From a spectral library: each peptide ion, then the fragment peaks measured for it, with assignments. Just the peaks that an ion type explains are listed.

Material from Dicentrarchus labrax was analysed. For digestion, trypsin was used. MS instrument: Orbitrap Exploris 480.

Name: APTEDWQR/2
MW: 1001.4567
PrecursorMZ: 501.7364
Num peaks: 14
141.102 43 a2
159.092 5 imm W
169.097 22 b2
175.119 28 y1
286.150 4 y2-NH3
303.177 5 y2
466.217 53 y7^2
489.257 28 y3
604.285 31 y4
715.314 4 y5-H2O
733.327 50 y5
816.362 7 y6-H2O
834.375 100 y6
931.425 11 y7
Confidence: 0.99

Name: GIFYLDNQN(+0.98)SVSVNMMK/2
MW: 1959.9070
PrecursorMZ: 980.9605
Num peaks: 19
120.081 100 imm F
129.102 52 y1-H2O
136.076 65 imm Y
143.117 20 a2
147.113 22 y1
171.113 22 b2
278.153 16 y2
318.182 51 b3
481.246 15 b4
523.236 27 y4
692.310 14 y6-NH3
709.337 35 y6
808.411 14 y7
895.438 25 y8
1010.463 36 y9
1121.500 13 y10-NH3
1138.526 11 y10
1367.600 31 y12
1480.689 19 y13
Confidence: 0.99

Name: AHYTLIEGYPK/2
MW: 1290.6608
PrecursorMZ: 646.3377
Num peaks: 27
129.102 18 y1-H2O
130.086 4 y1-NH3
136.076 26 imm Y
147.113 11 y1
181.109 25 a2
209.103 100 b2
226.155 10 y2-H2O
244.166 55 y2
273.136 3 internal-HY-CO
301.128 5 internal-HY
372.167 23 b3
407.229 5 y3
455.203 4 b4-H2O
464.250 11 y4
473.212 5 b4
568.286 5 b5-H2O
586.300 6 b5
593.288 10 y5
610.820 9 y10^2
699.383 4 b6
706.378 7 y6
819.463 7 y7
885.450 7 b8
920.510 21 y8
1048.505 3 b9
1049.505 3 b9 iso1
1083.573 40 y9
Confidence: 0.99